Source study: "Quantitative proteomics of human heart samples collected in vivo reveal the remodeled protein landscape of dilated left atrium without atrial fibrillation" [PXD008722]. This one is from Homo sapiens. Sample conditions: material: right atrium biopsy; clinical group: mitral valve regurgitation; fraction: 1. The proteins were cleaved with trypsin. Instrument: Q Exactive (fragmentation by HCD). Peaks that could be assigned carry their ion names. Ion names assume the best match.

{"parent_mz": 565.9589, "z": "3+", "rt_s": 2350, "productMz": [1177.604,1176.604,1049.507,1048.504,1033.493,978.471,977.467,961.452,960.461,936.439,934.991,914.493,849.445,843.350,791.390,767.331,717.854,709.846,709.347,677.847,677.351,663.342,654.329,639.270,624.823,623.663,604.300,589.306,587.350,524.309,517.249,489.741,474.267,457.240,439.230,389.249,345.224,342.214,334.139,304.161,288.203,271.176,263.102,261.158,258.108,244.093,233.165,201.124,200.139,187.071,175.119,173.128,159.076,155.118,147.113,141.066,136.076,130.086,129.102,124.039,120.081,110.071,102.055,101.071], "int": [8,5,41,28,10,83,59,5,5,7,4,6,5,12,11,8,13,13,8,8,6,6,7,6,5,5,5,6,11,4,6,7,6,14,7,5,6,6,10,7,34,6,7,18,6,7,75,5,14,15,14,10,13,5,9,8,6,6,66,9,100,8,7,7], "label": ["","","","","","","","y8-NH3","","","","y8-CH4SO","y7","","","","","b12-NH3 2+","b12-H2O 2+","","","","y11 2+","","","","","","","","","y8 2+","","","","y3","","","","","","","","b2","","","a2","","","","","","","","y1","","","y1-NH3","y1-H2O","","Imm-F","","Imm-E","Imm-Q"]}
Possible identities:
- FLQDTIEEM[Oxidation]ALKNK (prob. 90%)
Elemental formula: C74H122N18O25S | Calculated monoisotopic mass: 1694.8549 Da | Intensity explained: 37% | Bond coverage: 6 of 13 | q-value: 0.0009 | Protein match: Mitochondrial proton/calcium exchanger protein (LETM1, O95202) | Location: 263-276 | Species: Homo sapiens | Observed mass: 1694.855 Da | Order not fixed by the main ion series: F1-L2, D4-I6, E8-L11, K12-N13